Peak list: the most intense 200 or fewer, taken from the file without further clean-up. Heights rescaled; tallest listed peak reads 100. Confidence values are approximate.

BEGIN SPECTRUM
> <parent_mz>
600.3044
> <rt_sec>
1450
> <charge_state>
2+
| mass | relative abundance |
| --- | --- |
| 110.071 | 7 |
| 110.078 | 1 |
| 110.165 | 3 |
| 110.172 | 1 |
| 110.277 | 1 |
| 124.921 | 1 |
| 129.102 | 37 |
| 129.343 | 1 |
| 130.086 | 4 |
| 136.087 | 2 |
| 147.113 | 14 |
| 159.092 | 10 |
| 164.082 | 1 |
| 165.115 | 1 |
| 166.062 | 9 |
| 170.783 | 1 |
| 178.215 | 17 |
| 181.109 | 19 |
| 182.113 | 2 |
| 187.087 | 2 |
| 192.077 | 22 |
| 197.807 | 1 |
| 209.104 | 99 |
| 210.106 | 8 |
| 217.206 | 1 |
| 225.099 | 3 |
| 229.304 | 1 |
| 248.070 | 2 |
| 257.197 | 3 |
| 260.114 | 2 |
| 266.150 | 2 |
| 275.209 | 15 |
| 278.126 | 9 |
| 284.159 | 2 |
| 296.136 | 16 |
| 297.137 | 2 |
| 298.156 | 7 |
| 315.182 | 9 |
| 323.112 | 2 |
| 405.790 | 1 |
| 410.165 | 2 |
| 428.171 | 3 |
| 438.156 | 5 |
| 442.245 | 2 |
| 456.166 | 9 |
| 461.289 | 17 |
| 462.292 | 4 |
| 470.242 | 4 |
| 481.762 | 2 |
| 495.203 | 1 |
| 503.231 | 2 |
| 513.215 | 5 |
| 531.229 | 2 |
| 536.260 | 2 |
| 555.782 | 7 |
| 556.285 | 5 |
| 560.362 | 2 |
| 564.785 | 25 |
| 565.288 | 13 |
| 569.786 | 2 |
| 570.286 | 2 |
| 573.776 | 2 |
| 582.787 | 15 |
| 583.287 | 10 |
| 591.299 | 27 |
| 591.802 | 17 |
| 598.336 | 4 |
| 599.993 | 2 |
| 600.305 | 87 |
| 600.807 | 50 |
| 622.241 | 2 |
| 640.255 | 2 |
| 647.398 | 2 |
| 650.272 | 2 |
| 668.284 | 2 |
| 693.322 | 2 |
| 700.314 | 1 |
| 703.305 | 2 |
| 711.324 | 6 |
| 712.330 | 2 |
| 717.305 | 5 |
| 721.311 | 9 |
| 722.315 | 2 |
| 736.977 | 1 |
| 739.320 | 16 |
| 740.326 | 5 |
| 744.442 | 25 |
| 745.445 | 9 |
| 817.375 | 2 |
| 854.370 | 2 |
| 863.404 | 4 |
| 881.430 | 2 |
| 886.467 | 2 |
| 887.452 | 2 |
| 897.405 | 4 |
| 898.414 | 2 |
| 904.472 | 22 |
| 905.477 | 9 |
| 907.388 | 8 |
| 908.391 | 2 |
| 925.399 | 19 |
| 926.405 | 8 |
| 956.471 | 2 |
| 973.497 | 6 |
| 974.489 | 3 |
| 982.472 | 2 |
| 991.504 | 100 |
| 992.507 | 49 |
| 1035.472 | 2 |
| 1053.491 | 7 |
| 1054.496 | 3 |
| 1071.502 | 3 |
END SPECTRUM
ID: AHSC[Carbamidomethyl]PSVWKK (99%)
Chemical formula: C53H82N16O14S; Precursor mass error: +2.1 ppm
Fragment ions:
991.504	y8
209.104	b2
600.305	p 2+
600.807	p 2+ iso1
992.507	y8 iso1
129.102	y1-H2O
591.299	p-H2O 2+
564.785	y9 2+
744.442	y6
904.472	y7
181.109	a2
925.399	b8
591.802	p-H2O 2+ iso1
461.289	y3
296.136	b3
739.320	b7
275.209	y2
147.113	y1
565.288	y9 2+ iso1
159.092	immonium W
905.477	y7 iso1
721.311	b7-H2O
456.166	b4
745.445	y6 iso1
278.126	b3-H2O
315.182	WK internal
907.388	b8-H2O
926.405	b8 iso1
210.106	b2 iso1
555.782	y9-H2O 2+
1053.491	b9
110.071	immonium H
711.324	a7
973.497	y8-H2O
556.285	y9-H2O 2+ iso1
438.156	b4-H2O
740.326	b7 iso1
897.405	a8
598.336	PSVWK internal
130.086	y1-NH3
470.242	PSVW internal
462.292	y3 iso1
225.099	HS internal
1054.496	b9 iso1
428.171	a4
257.197	y2-H2O
887.452	y7-NH3
640.255	b6
266.150	PSV-H2O internal
248.070	SC[Carbamidomethyl] internal
722.315	b7-H2O iso1
908.391	b8-H2O iso1
284.159	PSV internal
297.137	b3 iso1
622.241	b6-H2O
886.467	y7-H2O
898.414	a8 iso1
560.362	y4
182.113	a2 iso1
712.330	a7 iso1

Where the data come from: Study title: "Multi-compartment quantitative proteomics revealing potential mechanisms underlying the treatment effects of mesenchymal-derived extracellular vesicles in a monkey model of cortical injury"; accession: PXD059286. Sample from Macaca mulatta. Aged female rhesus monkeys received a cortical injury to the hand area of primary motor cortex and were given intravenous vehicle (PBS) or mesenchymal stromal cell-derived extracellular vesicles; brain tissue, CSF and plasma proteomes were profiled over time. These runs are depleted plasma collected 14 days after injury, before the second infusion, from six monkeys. The sample: material: depleted plasma; health: cortical injury of primary motor cortex; time: 14 days after injury (before second infusion). The proteins were cleaved with trypsin. Spectra were recorded on Orbitrap Fusion Lumos using HCD fragmentation.